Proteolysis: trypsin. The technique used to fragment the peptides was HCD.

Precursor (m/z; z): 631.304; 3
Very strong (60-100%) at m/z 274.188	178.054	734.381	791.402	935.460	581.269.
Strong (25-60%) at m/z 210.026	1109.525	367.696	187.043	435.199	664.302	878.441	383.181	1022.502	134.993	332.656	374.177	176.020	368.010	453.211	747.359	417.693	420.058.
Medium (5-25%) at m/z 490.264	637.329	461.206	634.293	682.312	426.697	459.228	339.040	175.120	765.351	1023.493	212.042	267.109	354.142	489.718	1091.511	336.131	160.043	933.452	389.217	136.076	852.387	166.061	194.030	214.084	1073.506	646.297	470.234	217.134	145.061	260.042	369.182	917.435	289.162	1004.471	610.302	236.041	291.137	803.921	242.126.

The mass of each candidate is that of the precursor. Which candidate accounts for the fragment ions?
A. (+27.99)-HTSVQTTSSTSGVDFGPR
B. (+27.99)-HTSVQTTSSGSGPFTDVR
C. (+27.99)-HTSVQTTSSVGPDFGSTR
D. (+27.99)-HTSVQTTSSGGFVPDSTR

Option B: (+27.99)-HTSVQTTSSGSGPFTDVR. b and y ions matched to peaks: 11 for A, 19 for B, 12 for C and 13 for D.

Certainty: strong
Labelled peaks:
y1+ 175.120
y2+ 274.188
y3+ 389.217
y4+ 490.264
y5+ 637.329
y6+ 734.381
y6++ 367.696
y7+ 791.402
y8+ 878.441
y9+ 935.460
y10+ 1022.502
y11+ 1109.525
b1+ 166.061
b2+ 267.109
b3+ 354.142
b4+ 453.211
b5+ 581.269
b5++ 291.137
b6+ 682.312
y9-H2O++ 459.228
y10-H2O+ 1004.471
y11-H2O+ 1091.511
b3-H2O+ 336.131
b4-H2O+ 435.199
b6-H2O+ 664.302
b6-H2O++ 332.656
b7-H2O+ 765.351
b7-H2O++ 383.181
b8-H2O+ 852.387
b8-H2O++ 426.697
int(SG) 145.061
int(PFTD) 461.206